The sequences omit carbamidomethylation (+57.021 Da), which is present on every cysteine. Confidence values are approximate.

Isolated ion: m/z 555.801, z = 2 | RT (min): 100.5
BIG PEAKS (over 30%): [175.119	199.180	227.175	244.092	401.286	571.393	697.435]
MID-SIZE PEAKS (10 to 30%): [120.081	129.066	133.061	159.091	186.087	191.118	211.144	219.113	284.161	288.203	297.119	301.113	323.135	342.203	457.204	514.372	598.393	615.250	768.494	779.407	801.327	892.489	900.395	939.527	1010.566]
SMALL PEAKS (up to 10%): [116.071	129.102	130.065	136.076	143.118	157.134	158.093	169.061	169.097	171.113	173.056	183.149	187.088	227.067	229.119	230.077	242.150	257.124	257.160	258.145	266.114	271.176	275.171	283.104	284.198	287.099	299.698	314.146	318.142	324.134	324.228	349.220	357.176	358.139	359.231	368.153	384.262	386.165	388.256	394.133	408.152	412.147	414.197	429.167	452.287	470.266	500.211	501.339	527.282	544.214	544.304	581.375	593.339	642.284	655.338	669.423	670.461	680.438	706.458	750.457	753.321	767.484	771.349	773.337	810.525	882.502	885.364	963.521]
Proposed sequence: FALGETGLFR
Estimated confidence: 85%
Alternative assignments: none
PTMs: none
Elemental formula: C52H79N13O14
Theoretical neutral mass: 1109.5869 Da
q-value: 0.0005
Precursor neutral mass: 1109.587 Da
Residues whose order the peaks leave open: G4-E5, T6-F9
Assignments: y1 175.119, y5 593.339, y7 779.407, y8 892.489, y9 963.521, b2 219.113, y1-NH3 158.093, a2 191.118, imm(F) 120.081

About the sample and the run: Sample source (organism): Cupriavidus metallidurans CH34. Proteolysis was carried out with trypsin. Spectra from Orbitrap Exploris 480, fragmentation method HCD.